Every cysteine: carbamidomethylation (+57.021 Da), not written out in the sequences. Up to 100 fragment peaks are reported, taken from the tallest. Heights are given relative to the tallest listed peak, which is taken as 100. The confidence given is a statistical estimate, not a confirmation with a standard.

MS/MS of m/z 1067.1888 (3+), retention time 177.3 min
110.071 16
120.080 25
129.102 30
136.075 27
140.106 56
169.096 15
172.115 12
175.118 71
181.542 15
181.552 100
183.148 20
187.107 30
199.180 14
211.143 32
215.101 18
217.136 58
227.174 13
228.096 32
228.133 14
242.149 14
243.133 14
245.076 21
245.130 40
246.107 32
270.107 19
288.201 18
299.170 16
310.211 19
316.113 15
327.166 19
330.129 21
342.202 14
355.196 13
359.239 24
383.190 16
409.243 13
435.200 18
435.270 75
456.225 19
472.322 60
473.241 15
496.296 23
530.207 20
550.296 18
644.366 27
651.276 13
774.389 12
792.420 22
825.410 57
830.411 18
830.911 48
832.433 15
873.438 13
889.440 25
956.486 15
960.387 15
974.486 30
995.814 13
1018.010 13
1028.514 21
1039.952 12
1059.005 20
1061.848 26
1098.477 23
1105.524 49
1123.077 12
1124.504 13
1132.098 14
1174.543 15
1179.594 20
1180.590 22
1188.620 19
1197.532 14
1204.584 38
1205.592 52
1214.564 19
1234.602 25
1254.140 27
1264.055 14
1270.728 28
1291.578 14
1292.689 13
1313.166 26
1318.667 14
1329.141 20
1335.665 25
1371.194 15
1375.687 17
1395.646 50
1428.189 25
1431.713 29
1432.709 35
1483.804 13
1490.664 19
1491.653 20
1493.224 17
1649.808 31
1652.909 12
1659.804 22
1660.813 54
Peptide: DVDEAYMNKVELESRLEGLTDEIN[+0.9840]FLR, probability 99%
Theoretical neutral mass: 3198.5391 Da; Mass error: +1.7 ppm; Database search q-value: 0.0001; Protein: Keratin, type II cytoskeletal 8 (KRT8, P05787); Residues: 199-225; Protein's organism: Homo sapiens
Annotated peaks:
F immonium 120.080
Y immonium 136.075
y1 175.118
a2 187.107
b2 215.101
y2 288.201
DEA internal 316.113
b3 330.129
VEL internal 342.202
y3 435.270
b5 530.207
y4 550.296
y6 792.420
y14++ 832.433
y7-H2O 889.440
y25+++ 995.814
y17++ 1018.010
y19-NH3++ 1123.077
y20++ 1188.620
y21++ 1254.140
y22++ 1335.665
y23++ 1371.194
y25++ 1493.224

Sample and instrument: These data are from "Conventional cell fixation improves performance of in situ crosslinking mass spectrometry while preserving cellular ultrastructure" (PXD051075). The study covers Escherichia coli and Homo sapiens. Experimental condition: strain: A549; material: cells; treatment: 4% formaldehyde fixation; dose: 1 mM labeling reagent; time: 30 min labeling; medium: Ham's F-12K with 10% FBS. For digestion, trypsin was used. The instrument in this experiment was Orbitrap Eclipse; ions were fragmented by HCD.